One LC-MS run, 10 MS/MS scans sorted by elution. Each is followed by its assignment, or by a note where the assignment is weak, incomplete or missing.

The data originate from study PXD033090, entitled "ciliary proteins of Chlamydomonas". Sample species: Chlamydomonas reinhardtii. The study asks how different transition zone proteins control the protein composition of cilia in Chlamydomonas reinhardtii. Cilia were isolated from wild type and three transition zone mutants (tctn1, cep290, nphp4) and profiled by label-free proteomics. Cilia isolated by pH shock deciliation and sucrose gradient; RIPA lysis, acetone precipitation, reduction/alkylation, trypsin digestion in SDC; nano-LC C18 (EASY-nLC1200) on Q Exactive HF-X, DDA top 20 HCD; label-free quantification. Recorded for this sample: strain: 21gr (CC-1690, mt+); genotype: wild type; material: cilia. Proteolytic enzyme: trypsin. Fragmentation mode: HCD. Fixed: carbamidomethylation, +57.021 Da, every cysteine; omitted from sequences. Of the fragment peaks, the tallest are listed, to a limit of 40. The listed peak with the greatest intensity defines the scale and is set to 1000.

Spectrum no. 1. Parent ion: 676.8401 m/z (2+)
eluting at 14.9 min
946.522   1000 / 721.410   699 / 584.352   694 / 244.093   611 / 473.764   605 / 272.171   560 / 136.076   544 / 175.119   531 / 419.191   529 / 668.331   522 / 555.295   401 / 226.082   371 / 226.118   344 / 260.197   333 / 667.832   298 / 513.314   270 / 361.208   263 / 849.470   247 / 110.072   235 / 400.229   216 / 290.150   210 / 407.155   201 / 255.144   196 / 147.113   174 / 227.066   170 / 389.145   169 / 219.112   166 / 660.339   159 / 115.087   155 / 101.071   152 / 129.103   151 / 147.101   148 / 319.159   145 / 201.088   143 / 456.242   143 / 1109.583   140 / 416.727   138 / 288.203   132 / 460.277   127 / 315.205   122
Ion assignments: y1 +R (175.119), y2 +P (272.171), y3 +Q (400.229), y4 +L (513.314), y5 +A (584.352), y6 +H (721.410), y6^2 (361.208), y7 +Q (849.470), y8 +P (946.522), y8^2 (473.764), y9 +Y (1109.583), y9^2 (555.295), b2 +QD (244.093), b3 +Y (407.155), y2-NH3 (255.144), y7-NH3^2 (416.727), b2-H2O (226.082), b2-NH3 (227.066), b3-H2O (389.145), a1 (101.071), p-H2O^2 (667.832), p-NH3^2 (668.331), int PQ (226.118), imm(H) (110.072), imm(Y) (136.076)
Best candidate: QDYPQHALQPR
How sure: 0.99
Close rivals: none in contention
Explained intensity: 77%
Protein match: Uncharacterized protein (CHLRE_14g613550v5, A0A2K3CXE3)
Residues the ladder does not order: Q1-D2

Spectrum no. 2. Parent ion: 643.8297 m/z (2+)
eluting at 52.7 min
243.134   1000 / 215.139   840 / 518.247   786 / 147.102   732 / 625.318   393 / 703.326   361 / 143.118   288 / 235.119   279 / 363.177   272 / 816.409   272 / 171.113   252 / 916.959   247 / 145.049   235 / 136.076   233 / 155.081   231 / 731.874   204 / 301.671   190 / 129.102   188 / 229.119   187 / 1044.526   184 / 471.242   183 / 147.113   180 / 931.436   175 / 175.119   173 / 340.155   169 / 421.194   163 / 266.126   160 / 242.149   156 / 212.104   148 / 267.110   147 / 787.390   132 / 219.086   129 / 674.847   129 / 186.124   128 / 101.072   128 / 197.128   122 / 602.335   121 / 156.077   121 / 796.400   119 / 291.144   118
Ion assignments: y1 +H (156.077), y3 +HQ (421.194), y4 +P (518.247), y6 +GQ (703.326), y7 +L (816.409), y8 +D (931.436), y9 +L (1044.526), b2 +LE (243.134), b4 +LD (471.242), y2-H2O (266.126), y2-NH3 (267.110), a2 (215.139), int LG-CO (143.118), int LG (171.113), int LD (229.119), int PH (235.119), int QPH (363.177), imm(Q) (101.072)
Best candidate: LELDLGQPHQH
How sure: 0.99
Close rivals: none in contention
Explained intensity: 56%
Protein match: Cilia- and flagella-associated protein 206 (CHLRE_04g230340v5, A0A2K3DUY6)
Residues the ladder does not order: L1-E2, G6-Q7, H9-Q10

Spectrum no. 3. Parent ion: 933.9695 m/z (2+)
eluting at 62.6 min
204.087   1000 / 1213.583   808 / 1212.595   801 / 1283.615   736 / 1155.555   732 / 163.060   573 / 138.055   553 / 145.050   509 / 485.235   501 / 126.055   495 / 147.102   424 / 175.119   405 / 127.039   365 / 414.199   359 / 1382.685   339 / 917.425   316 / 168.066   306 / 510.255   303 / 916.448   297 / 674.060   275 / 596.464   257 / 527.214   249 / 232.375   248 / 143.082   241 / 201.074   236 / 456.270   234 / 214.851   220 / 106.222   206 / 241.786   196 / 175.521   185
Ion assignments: y1 +R (175.119), y10 (916.448), y13 +PAA (1155.555), y14 +G (1212.595), y15 +A (1283.615), y16 +V (1382.685), b2 +AA (143.082), b5 +EAA (414.199), b6 +A (485.235)
Best candidate: AAEAAAVAGPAAGAGEVAAGER
How sure: 0.90
Close rivals: none in contention
Explained intensity: 36%
Protein match: Uncharacterized protein (CHLRE_04g212550v5, A0A2K3DTY8)
Residues the ladder does not order: E3-A5, P10-A12, G13-E21

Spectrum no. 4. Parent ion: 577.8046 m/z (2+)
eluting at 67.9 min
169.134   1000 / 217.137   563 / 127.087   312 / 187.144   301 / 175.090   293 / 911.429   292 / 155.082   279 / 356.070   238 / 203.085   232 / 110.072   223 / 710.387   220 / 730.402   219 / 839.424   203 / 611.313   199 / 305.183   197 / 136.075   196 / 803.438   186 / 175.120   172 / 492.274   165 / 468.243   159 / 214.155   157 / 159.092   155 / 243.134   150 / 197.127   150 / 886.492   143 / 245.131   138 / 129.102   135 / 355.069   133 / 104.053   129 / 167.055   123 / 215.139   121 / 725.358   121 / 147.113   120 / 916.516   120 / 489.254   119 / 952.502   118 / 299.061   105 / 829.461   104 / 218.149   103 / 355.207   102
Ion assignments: y1 +R (175.120), y4 +WGA (489.254), y6 +QL (730.402), y7 +V (829.461), y8 +G (886.492), y9^2 +P (492.274), imm(W) (159.092)
Best candidate: GNPGVQLWGAR
How sure: 0.90
Close rivals: none in contention
Explained intensity: 13%
Protein match: Uncharacterized protein (CHLRE_09g400312v5, A0A2K3DCV1)
Residues the ladder does not order: G1-N2, Q6-L7, W8-A10
Probably co-isolated: LMGEAWYSAK/2 at m/z 578.28, with y1 (147.113), y2 (218.149), b2 (245.131), y3 (305.183), y4 (468.243), y6 (725.358), y8 (911.429)

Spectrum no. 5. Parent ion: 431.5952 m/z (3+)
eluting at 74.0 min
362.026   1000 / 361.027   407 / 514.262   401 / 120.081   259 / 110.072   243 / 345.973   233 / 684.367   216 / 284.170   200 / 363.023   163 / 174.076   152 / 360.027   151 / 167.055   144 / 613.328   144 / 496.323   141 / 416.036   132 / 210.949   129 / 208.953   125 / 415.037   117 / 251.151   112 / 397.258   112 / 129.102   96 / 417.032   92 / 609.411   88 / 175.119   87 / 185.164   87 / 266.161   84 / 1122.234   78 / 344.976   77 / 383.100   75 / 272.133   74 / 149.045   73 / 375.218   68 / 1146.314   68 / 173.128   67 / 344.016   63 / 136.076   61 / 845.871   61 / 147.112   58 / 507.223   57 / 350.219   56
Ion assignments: y1 +K (147.112), y2 +H (284.170), y3 +L (397.258), y4 +V (496.323), y5 +L (609.411), b2 +DR (272.133), b4 +LE (514.262), b5 +V (613.328), b6 +A (684.367), y1-H2O (129.102), y2-H2O (266.161), int VLH (350.219), imm(H) (110.072)
Best candidate: DRLEVALVLHK
How sure: 0.99
Close rivals: none in contention
Explained intensity: 32%
Protein match: EF-hand domain-containing protein (CHLRE_16g652400v5, A0A2K3CSY2)
Residues the ladder does not order: D1-R2, L3-E4

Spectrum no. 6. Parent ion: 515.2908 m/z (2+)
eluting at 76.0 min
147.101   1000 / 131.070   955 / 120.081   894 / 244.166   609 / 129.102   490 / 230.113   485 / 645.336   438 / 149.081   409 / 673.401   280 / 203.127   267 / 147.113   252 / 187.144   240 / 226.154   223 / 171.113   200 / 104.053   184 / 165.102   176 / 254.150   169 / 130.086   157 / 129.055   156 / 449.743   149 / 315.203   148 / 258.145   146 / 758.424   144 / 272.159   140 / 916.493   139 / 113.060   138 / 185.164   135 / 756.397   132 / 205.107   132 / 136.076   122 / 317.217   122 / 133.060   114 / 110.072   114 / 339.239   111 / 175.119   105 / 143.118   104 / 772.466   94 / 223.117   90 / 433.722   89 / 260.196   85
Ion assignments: y1 +K (147.113), y2 +P (244.166), y3 +A (315.203), y6 +GSW (645.336), y7 +L (758.424), y9 +GT (916.493), b2 +LG (171.113), b3 +T (272.159), y1-H2O (129.102), y1-NH3 (130.086), y2-H2O (226.154), y9-H2O^2 (449.743), b3-H2O (254.150), a2 (143.118), int LGS (258.145)
Best candidate: LGTLGSWAPK
How sure: 0.99
Close rivals: none in contention
Explained intensity: 35%
Protein match: Pentacotripeptide-repeat region of PRORP domain-containing protein (CHLRE_01g068012v5, A0A2K3E8H3)
Residues the ladder does not order: G5-W7

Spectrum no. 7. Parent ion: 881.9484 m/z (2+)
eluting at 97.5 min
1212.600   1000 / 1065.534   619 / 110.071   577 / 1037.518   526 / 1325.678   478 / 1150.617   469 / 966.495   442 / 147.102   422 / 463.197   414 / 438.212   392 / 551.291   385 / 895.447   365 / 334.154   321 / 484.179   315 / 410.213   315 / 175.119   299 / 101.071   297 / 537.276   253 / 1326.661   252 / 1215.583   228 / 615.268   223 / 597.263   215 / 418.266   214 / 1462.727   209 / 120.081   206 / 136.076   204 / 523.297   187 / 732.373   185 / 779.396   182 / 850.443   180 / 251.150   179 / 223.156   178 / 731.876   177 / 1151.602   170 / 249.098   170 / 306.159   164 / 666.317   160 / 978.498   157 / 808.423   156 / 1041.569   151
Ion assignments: y1 +R (175.119), y4 +AYQ (537.276), y5 +E (666.317), y6 +L (779.396), y7 +A (850.443), y8 +Q (978.498), y9 +S (1065.534), y10 +F (1212.600), y11 +L (1325.678), y12 +H (1462.727), y12^2 (731.876), b4 (438.212), b5 +L (551.291), b8-H2O (895.447), b9-H2O (966.495), a4 (410.213), a5 (523.297), int HL-CO (223.156), int HL (251.150), imm(Q) (101.071), imm(H) (110.071), imm(F) (120.081), imm(Y) (136.076), y12^2 13C (732.373)
Best candidate: TAQHLFSQALEAYQR
How sure: 0.99
Close rivals: none in contention
Explained intensity: 63%
Protein match: Uncharacterized protein (CHLRE_17g740261v5, A0A2K3CRP4)
Residues the ladder does not order: T1-Q3, A12-Q14

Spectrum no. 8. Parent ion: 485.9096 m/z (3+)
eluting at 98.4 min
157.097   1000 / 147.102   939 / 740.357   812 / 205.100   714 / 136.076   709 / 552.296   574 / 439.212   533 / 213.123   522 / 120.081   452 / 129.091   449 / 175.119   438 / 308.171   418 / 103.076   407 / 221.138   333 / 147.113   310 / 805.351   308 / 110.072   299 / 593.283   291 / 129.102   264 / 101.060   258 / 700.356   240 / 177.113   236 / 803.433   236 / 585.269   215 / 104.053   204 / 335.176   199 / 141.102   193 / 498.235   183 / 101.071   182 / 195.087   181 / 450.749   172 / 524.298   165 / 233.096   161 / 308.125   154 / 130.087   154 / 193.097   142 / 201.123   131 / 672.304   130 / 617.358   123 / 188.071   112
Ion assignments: y1 +K (147.113), y3 +GM (335.176), y4 +Y (498.235), y5 +S (585.269), y7 +GY (805.351), b2 +HG (195.087), b3 +L (308.171), b4 +M (439.212), b5 +L (552.296), y1-H2O (129.102), y1-NH3 (130.087), a5 (524.298), int GYS (308.125), imm(M) (104.053), imm(H) (110.072), imm(Y) (136.076)
Best candidate: HGLMLVGYSYGMK
How sure: 0.99
Close rivals: none in contention
Explained intensity: 36%
Residues the ladder does not order: H1-G2, G7-Y8, G11-M12

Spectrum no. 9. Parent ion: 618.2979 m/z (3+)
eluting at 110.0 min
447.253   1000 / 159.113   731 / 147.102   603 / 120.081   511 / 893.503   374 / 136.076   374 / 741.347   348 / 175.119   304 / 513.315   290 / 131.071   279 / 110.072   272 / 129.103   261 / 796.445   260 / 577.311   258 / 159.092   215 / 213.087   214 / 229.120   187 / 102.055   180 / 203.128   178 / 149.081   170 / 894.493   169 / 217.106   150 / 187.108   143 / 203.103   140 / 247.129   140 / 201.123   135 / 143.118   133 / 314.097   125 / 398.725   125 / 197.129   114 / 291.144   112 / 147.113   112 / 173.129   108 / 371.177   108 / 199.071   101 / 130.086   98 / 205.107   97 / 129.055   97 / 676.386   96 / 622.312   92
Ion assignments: y1 +R (175.119), y4 +HFY (622.312), b2 +SV (187.108), a2 (159.113), imm(E) (102.055), imm(H) (110.072), imm(F) (120.081), imm(Y) (136.076)
Best candidate: SVDSELAEASELHFYR
How sure: 0.60
Close rivals: TTNYKFSFDDM[+15.9949]LNLK (0.05)

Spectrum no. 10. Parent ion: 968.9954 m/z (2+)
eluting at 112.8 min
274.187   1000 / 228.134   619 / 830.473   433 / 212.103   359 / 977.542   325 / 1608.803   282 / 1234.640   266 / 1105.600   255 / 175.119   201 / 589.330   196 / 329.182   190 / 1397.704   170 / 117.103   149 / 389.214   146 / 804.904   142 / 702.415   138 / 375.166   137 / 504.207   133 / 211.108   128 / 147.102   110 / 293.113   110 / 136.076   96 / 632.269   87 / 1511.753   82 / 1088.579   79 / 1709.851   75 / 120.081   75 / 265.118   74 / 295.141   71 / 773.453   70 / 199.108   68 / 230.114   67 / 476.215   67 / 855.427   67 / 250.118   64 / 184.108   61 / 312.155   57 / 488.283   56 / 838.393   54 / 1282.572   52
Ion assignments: y1 +R (175.119), y2 +V (274.187), y3 +D (389.214), y4 +V (488.283), y5 +T (589.330), y6 +L (702.415), y7 +A (773.453), y8 +G (830.473), y9 +F (977.542), y10 +Q (1105.600), y11 +E (1234.640), y12 +Y (1397.704), y13 +N (1511.753), y14 +P (1608.803), y14^2 (804.904), y15 +T (1709.851), y15^2 (855.427), b2 +VQ (228.134), b3 +T (329.182), y10-NH3 (1088.579), b2-NH3 (211.108), b3-NH3 (312.155), int PN-CO (184.108), int TP (199.108), int PN (212.103), int QT (230.114), int YE-CO (265.118), int YE (293.113), int PNY (375.166), int TPNY (476.215), int PNYE (504.207), int PNYEQ (632.269), imm(F) (120.081), imm(Y) (136.076)
Best candidate: VQTPNYEQFGALTVDVR
How sure: 0.99
Close rivals: none in contention
Explained intensity: 93%
Residues the ladder does not order: V1-Q2